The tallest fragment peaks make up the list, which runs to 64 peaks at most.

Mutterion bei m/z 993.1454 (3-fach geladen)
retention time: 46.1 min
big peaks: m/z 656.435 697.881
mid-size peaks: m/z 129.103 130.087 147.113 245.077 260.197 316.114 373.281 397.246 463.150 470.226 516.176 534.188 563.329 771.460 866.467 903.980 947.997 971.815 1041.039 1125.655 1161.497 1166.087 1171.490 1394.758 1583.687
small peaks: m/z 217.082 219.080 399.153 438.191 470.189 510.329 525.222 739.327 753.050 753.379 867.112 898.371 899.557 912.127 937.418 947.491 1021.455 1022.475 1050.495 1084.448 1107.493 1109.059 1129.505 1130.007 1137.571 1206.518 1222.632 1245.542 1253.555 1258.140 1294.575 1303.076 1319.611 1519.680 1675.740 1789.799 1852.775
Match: DEAM[+15.9949]AIGGHWSPSLDGPDPEKDPSVLIK
P(correct): 99%
Modifications: oxidation on M4; Chemical formula: C130H201N33O45S; Mass error: -1.1 ppm; Backbone bonds with an ion: 19 of 27; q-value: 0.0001; Observed mass: 2976.414 Da
Explained peaks: 147.113 y1 | 260.197 y2 | 373.281 y3 | 656.435 y6 | 771.460 y7 | 899.557 y8 | 1125.655 y10 | 563.329 y10²⁺ | 1394.758 y13 | 697.881 y13²⁺ | 903.980 y17²⁺ | 947.491 y18²⁺ | 1109.059 y20²⁺ | 1137.571 y21²⁺ | 1166.087 y22²⁺ | 1222.632 y23²⁺ | 1258.140 y24²⁺ | 245.077 b2 | 316.114 b3 | 463.150 b4 | 534.188 b5 | 898.371 b9 | 1084.448 b10 | 1171.490 b11 | 1583.687 b15 | 1852.775 b18 | 1161.497 b22²⁺ | 1253.555 b24²⁺ | 1303.076 b25²⁺ | 129.103 y1-H2O | 130.087 y1-NH3 | 399.153 b4-CH4SO | 470.189 b5-CH4SO | 516.176 b5-H2O | 1107.493 b11-CH4SO | 1519.680 b15-CH4SO | 1294.575 b25-NH3²⁺ | 217.082 a2 | 971.815 prec-CH4SO³⁺ | 219.080 internal AM[+15.9949] | 397.246 internal PSVL | 438.191 internal GGHW | 470.226 internal DPEK | 510.329 internal PSVLI | 947.997 y18²⁺+i

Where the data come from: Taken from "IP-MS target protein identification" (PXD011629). Monoclonal antibodies were used to immunoprecipitate their target proteins from cell culture extracts, maize or zebrafish tissue lysates. The specific bands, identified by comparison with a negative antibody control on SDS-PAGE and Western blot, were excised and analysed by LC-MS/MS to identify the antigen. Antibody cross-linked to CNBr-activated Sepharose 4B, pull-down from membrane or nuclear extracts; target band excised from Coomassie-stained SDS-PAGE, in-gel digested; LC-MS/MS on Q Exactive or LTQ Orbitrap Velos. Recorded for this sample: material: SDS-PAGE gel band of immunoprecipitate; treatment: immunoprecipitation with monoclonal antibody; extract: antibody pull-down, in-gel digest. Digestion was done with trypsin. Tandem mass spectra were obtained by HCD.